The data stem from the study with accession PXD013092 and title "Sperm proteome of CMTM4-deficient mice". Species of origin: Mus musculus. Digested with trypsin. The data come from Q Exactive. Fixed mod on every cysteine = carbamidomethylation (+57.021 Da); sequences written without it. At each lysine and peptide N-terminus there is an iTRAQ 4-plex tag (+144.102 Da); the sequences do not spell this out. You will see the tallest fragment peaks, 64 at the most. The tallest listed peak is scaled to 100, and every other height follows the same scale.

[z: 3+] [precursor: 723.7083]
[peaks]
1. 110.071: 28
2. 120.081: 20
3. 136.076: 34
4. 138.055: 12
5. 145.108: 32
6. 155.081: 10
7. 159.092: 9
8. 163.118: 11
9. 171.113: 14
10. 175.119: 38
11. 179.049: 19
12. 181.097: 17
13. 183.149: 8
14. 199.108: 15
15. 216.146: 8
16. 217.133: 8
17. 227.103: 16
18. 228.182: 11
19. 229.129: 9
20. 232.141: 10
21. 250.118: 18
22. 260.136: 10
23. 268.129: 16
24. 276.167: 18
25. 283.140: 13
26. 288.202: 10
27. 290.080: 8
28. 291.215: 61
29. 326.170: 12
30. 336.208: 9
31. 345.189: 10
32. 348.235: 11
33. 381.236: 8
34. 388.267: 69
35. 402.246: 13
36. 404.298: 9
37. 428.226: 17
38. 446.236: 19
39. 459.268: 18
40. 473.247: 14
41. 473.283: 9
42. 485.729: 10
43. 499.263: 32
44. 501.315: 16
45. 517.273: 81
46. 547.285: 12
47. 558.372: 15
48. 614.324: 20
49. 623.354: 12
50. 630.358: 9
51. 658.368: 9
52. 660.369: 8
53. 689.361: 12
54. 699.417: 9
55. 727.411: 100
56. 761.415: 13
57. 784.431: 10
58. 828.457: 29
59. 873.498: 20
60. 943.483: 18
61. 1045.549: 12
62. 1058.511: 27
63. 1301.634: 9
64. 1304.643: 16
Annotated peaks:
175.12 y1
402.25 y3
501.32 y4
630.36 y5
828.46 y7
943.48 y8
1058.51 y9
216.15 b1
345.19 b2
446.24 b3
517.27 b4
614.32 b5
727.41 b6
428.23 b3-H2O
499.26 b4-H2O
699.42 a6
326.17 int(PEV)
145.11 cleaved tag
Candidate sequences:
1. AETAPLPTSVDDTPEVLNR (confident)
Modified residues: only the fixed ones | Formula: C90[13C]3H153N24[15N]O34 | Share of listed intensity explained: 41% | Precursor neutral mass: 2168.103 Da | Order taken from the database: P7-V10, T13-P14, L17-N18